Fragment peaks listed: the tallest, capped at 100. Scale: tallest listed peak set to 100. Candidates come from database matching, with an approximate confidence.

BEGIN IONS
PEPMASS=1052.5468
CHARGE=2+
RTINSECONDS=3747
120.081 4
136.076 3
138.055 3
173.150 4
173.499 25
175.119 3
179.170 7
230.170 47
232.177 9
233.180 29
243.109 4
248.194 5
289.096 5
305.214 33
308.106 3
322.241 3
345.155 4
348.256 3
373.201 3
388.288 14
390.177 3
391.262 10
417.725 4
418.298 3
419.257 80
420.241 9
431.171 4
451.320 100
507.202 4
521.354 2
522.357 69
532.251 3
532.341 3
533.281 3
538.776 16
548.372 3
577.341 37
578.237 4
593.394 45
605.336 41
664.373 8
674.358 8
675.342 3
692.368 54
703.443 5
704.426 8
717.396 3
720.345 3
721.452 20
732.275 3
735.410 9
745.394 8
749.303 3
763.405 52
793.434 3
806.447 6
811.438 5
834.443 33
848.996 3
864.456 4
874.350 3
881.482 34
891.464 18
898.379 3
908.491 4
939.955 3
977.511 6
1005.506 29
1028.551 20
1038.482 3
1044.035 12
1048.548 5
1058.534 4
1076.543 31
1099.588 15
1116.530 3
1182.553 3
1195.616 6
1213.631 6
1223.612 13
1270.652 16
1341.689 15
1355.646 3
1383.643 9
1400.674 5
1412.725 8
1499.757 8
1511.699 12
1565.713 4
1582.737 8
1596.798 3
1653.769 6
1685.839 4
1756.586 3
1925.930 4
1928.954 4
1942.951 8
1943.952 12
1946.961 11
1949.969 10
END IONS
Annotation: y1+ +K(+304.21) 451.320, y2+ +A 522.357, y3+ +A 593.394, y4+ +Q 721.452, y5+ +C(+57.02) 881.482, y6+ +F 1028.551, y7+ +A 1099.588, y8+ +N 1213.631, y9+ +G 1270.652, y10+ +A 1341.689, y11+ +A 1412.725, y12+ +S 1499.757, y13+ +W 1685.839, b1+ +(+304.21)-N 419.257, b2+ +W 605.336, b3+ +S 692.368, b4+ +A 763.405, b5+ +A 834.443, b6+ +G 891.464, b7+ +N 1005.506, b8+ +A 1076.543, b9+ +F 1223.612, b10+ +C(+57.02) 1383.643, b11+ +Q 1511.699, b12+ +A 1582.737, b13+ +A 1653.769, y4-H2O+ 703.443, y4-NH3+ 704.426, y5-NH3+ 864.456, b3-H2O+ 674.358, b3-NH3+ 675.342, b4-H2O+ 745.394, b8-H2O+ 1058.534, b12-NH3+ 1565.713, a1+ 391.262, a2+ 577.341, a3+ 664.373, a4+ 735.410, a5+ 806.447, a7+ 977.511, a8+ 1048.548, a9+ 1195.616, a10+ 1355.646, p-NH3++ 1044.035, internal AGN 243.109, internal C(+57.02)Q 289.096, internal FC(+57.02) 308.106, internal WSA 345.155, internal GNAF 390.177, internal C(+57.02)QAA 431.171, internal AFC(+57.02)Q 507.202, imm. F 120.081, cleaved tag 305.214
Peptide: (+304.21)-NWSAAGNAFC(+57.02)QAAK(+304.21)
Assignment confidence: 99%
Close rivals: nothing close
Chemical formula: C80[13C]14H144N22[15N]4O26S
Monoisotopic mass: 2103.0817 Da
Precursor error: -1.3 ppm
Cleavages seen: 13 of 13
Protein: Beta-soluble NSF attachment protein (Napb, P85969)
Residues: 57-70
Species: Rattus norvegicus
Stretches of unproven order: none

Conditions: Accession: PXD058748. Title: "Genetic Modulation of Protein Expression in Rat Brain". The sample analysed here came from Rattus norvegicus. Conditions of this sample: material: whole brain. The proteins had been digested by trypsin. For these measurements the instrument was Orbitrap Fusion and fragmentation was done by HCD.